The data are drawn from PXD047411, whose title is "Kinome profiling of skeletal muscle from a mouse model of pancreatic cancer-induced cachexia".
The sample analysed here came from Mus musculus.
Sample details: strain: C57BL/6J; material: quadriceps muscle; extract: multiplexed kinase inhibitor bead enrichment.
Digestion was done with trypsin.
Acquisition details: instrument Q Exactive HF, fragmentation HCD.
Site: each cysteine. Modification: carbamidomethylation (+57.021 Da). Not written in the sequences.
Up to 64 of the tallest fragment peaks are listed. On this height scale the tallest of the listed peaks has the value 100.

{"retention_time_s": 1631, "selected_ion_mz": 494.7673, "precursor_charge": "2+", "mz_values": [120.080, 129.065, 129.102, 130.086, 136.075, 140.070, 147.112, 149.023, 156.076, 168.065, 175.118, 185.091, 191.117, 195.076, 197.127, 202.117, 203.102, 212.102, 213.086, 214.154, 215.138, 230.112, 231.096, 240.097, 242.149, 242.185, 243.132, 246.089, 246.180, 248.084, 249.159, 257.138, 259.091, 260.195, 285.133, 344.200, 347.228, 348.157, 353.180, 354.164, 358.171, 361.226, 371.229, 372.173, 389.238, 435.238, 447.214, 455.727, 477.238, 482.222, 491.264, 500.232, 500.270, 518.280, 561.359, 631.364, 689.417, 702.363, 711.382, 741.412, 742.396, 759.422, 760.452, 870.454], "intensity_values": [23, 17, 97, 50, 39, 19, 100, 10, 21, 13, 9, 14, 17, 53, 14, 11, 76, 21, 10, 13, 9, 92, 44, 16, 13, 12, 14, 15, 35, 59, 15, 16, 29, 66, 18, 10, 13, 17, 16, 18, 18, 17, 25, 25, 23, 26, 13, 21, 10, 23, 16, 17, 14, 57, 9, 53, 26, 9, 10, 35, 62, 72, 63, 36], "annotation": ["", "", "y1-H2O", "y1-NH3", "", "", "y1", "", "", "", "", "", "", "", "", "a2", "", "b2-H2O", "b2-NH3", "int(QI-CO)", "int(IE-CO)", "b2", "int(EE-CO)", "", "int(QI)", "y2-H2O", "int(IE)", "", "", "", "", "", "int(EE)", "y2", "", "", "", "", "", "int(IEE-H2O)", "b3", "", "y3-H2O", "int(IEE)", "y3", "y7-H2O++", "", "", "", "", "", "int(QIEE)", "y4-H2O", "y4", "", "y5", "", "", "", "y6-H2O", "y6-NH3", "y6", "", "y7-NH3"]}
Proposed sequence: TQQIEELK
Probability correct: 0.50
Runners-up: TQQLEELK - 0.50
The I/L forms fit the peaks equally well.
Measured neutral mass: 987.520 Da